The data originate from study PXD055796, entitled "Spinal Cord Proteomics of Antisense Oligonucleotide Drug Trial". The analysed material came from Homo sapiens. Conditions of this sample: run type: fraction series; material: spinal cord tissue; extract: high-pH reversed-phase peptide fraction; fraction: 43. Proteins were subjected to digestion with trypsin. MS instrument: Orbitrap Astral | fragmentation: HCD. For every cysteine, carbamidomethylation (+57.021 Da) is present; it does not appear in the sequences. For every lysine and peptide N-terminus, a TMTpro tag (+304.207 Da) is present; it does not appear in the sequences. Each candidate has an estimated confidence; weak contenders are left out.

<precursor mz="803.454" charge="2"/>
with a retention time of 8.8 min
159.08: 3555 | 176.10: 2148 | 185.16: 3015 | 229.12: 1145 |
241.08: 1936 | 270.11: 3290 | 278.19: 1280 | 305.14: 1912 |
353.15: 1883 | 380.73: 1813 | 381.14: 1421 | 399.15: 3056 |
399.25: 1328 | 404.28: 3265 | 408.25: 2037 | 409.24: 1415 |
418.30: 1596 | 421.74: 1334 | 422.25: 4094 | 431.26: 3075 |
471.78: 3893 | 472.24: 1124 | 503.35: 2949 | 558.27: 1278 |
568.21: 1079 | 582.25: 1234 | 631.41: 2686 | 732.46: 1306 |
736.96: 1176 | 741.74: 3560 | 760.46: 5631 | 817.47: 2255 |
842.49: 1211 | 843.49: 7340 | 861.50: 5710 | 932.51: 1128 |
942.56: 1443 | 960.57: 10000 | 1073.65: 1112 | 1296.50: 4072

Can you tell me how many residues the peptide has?
Peptide length = 11 residues.

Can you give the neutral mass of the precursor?
With 1.00728 as the proton mass, (m/z − 1.00728) × 2 = 1604.893 Da.

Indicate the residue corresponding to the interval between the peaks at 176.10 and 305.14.
Spacing 129.04 -> glutamate (E), residue mass 129.04.

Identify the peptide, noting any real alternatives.
VVQETVLVEER(+0.98) (highly likely)

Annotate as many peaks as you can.
b6 960.57 | b5-H2O 843.49 | b5 861.50 | b4 760.46 | y1-NH3 159.08 | b1 404.28 | b2 503.35 | b3 631.41 | y1 176.10 | y2 305.14 | b6-H2O 942.56 | internal VE 229.12 | b7 1073.65

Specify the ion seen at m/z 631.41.
Assignment for m/z 631.41: b3, i.e. the first 3 residues (VVQ), charge 1+.

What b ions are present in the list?
b1, b2, b3, b4, b5, b6 and b7.